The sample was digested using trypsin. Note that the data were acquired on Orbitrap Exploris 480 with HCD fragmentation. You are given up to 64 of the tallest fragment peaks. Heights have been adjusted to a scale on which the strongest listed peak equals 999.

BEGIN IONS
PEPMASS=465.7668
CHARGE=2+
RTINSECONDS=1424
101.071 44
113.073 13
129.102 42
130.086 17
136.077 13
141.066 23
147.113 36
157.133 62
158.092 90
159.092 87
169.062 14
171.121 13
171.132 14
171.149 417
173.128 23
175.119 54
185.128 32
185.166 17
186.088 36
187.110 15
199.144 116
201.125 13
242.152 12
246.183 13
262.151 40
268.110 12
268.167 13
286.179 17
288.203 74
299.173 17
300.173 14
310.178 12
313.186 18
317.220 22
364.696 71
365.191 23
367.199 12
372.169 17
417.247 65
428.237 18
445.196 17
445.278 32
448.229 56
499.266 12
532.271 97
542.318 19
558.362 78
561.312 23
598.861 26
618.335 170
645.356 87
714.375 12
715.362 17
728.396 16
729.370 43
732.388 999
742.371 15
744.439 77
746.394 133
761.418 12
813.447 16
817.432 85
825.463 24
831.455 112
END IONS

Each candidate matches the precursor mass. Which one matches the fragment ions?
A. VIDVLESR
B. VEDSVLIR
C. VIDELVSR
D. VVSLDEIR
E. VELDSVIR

D, i.e. VVSLDEIR. Tally of matched b and y ions: 3 for A, 3 for B, 3 for C, 9 for D and 3 for E.

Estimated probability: 0.99
Labelled peaks:
y6: 732.39
a2: 171.15
b2: 199.14
y7: 831.46
y4: 532.27
y1-NH3: 158.09
y5: 645.36
y2: 288.20
y3: 417.25
y1: 175.12
y6-NH3: 715.36
b3: 286.18
y7-H2O: 813.45
b3-H2O: 268.17
y6-H2O: 714.38
Probably mixed in: LAQGLWSR/2 at m/z 465.76, with b2 185.13, y2 262.15, b3 313.19, y3 448.23, y4 561.31, y5 618.34, y6 746.39, y7 817.43